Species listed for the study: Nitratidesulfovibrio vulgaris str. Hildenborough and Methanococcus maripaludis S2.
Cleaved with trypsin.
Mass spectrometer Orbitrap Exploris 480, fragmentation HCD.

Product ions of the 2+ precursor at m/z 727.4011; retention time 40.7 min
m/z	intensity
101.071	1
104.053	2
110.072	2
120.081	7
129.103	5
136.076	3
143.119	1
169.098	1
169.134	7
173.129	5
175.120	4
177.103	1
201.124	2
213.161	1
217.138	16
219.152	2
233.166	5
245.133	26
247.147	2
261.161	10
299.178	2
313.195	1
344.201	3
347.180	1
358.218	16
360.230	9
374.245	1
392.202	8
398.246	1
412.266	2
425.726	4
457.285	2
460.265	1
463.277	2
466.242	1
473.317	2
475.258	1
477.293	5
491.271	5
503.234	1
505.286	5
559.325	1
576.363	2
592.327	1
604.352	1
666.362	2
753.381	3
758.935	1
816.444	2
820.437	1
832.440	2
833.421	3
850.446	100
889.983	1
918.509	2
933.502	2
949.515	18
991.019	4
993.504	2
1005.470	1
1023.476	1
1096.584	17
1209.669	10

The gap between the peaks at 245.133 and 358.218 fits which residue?
They sit 113.085 apart, and that matches leucine or isoleucine (L/I) (residue mass 113.084).

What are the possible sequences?
1. LMLFVPSSLYQR [0.99]

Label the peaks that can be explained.
101.07 [immonium Q] | 104.05 [immonium M] | 120.08 [immonium F] | 136.08 [immonium Y] | 173.13 [internal SL-CO] | 175.12 [y1] | 201.12 [internal SL] | 217.14 [a2] | 219.15 [internal FV-CO] | 233.17 [internal LF-CO] | 245.13 [b2] | 247.15 [internal FV] | 261.16 [internal LF] | 344.20 [internal FVP] | 358.22 [b3] | 360.23 [internal LFV] | 392.20 [internal MLF] | 425.73 [y7²⁺] | 457.29 [internal LFVP] | 466.24 [y3] | 475.26 [y8²⁺] | 477.29 [a4] | 491.27 [internal MLFV] | 505.29 [b4] | 576.36 [a5] | 604.35 [b5] | 666.36 [y5] | 832.44 [y7-H2O] | 833.42 [y7-NH3] | 850.45 [y7] | 949.52 [y8] | 1096.58 [y9] | 1209.67 [y10]

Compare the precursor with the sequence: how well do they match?
Theoretical m/z 727.3972; mass error +5.3 ppm.

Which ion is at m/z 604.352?
m/z 604.352: b5, the first 5 residues (LMLFV), charge 1+.

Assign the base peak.
m/z 850.446 corresponds to y7, i.e. the last 7 residues (PSSLYQR), charge 1+.